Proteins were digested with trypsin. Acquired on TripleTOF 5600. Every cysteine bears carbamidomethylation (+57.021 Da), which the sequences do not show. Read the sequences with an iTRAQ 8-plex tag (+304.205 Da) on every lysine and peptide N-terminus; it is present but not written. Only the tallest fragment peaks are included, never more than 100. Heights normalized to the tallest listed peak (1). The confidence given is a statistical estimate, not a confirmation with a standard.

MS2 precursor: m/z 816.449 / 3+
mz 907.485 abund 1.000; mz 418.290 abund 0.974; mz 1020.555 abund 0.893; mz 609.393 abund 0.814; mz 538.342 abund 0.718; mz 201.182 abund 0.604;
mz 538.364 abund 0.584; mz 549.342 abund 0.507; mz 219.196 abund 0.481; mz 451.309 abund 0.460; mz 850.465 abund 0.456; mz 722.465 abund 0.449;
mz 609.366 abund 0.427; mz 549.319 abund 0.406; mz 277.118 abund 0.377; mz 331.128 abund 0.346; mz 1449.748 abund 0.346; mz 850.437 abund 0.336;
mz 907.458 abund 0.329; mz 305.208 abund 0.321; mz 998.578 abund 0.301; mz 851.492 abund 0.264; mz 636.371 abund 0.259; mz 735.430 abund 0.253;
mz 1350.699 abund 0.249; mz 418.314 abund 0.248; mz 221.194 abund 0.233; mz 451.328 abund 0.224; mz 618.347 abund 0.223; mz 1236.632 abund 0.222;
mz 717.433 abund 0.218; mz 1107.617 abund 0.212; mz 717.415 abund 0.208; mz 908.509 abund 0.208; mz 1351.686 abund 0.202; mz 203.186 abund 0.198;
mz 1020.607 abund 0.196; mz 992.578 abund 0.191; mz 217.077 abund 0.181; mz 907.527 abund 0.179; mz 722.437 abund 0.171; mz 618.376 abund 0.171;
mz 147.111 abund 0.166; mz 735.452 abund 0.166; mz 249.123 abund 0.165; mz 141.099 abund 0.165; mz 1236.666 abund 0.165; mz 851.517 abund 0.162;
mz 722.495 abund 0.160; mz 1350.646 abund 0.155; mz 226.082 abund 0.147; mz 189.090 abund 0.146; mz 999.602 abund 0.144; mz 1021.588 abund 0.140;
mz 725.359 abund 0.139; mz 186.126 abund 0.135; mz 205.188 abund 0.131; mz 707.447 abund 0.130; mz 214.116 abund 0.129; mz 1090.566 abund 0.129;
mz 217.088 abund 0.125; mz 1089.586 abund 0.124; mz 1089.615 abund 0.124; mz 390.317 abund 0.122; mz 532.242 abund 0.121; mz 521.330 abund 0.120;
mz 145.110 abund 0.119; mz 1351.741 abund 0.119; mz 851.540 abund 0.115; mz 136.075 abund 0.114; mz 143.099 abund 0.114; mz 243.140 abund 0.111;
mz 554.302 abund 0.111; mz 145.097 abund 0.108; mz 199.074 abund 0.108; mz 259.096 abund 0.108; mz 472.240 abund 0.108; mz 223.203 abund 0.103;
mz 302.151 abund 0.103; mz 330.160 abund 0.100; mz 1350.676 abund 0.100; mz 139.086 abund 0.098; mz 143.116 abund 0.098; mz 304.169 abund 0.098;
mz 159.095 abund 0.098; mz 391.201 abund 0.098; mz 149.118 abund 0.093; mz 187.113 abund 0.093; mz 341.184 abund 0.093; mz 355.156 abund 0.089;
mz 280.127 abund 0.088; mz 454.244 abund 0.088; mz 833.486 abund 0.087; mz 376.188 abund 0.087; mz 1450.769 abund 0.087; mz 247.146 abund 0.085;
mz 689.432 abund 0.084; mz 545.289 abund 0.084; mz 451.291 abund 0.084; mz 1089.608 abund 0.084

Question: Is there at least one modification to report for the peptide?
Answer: Yes, the peptide bears deamidation on N5.

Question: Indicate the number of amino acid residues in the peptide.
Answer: 17 residues.

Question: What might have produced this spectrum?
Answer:
  IMSVN(deam)GLSENVFEIASK: 99%

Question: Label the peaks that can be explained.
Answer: 907.485 b6, 418.290 b1, 1020.555 b7, 609.393 y3, 538.342 y2, 549.342 b2, 451.309 y1, 850.465 b5, 722.465 y4, 549.319 y7(2+), 277.118 internal FE, 1449.748 b11, 305.208 whole tag, 998.578 y6, 636.371 b3, 735.430 b4, 618.347 b3-18, 1236.632 b9, 717.433 b4-18, 1107.617 b8, 249.123 internal FE-28, 851.517 y5, 214.116 internal NV, 1090.566 b8-17, 1089.586 b8-18, 521.330 y2-17, 1350.676 b10, 833.486 y5-18

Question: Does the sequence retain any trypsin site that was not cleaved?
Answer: None present.

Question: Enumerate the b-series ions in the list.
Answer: b1, b2, b3, b4, b5, b6, b7, b8, b9, b10 and b11.

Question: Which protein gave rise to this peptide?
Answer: Puromycin-sensitive aminopeptidase (Ahy_B03g064170, A0A444ZZ57), residues 1064 to 1080; it is shared, with other genes numbering 1.